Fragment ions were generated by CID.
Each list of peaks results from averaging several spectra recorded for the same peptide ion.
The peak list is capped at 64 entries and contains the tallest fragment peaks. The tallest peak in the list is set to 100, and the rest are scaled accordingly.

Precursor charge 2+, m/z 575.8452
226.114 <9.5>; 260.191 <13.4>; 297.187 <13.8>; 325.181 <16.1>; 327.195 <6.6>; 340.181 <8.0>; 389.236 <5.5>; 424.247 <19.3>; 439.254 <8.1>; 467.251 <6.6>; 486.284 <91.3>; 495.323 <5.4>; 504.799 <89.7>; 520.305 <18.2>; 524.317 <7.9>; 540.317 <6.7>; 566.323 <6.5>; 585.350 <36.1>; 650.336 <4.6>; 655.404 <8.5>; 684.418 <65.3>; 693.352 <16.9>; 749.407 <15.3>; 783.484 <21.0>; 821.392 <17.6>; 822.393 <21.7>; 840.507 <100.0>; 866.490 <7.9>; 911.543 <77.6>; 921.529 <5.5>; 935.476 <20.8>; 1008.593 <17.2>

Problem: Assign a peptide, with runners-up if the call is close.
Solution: AAPAGVVVPEIK
Probability correct: 99%

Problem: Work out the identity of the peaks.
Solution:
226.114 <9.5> int. PAG; 260.191 <13.4> y2; 297.187 <13.8> ?; 325.181 <16.1> int. PAGV; 327.195 <6.6> int. AGVV; 340.181 <8.0> int. PEI; 389.236 <5.5> y3; 424.247 <19.3> int. PAGVV; 439.254 <8.1> a6; 467.251 <6.6> b6; 486.284 <91.3> y4; 495.323 <5.4> ?; 504.799 <89.7> y10^2; 520.305 <18.2> ?; 524.317 <7.9> ?; 540.317 <6.7> y11^2; 566.323 <6.5> b7; 585.350 <36.1> y5; 650.336 <4.6> ?; 655.404 <8.5> ?; 684.418 <65.3> y6; 693.352 <16.9> ?; 749.407 <15.3> ?; 783.484 <21.0> y7; 821.392 <17.6> ?; 822.393 <21.7> ?; 840.507 <100.0> y8; 866.490 <7.9> ?; 911.543 <77.6> y9; 921.529 <5.5> ?; 935.476 <20.8> ?; 1008.593 <17.2> y10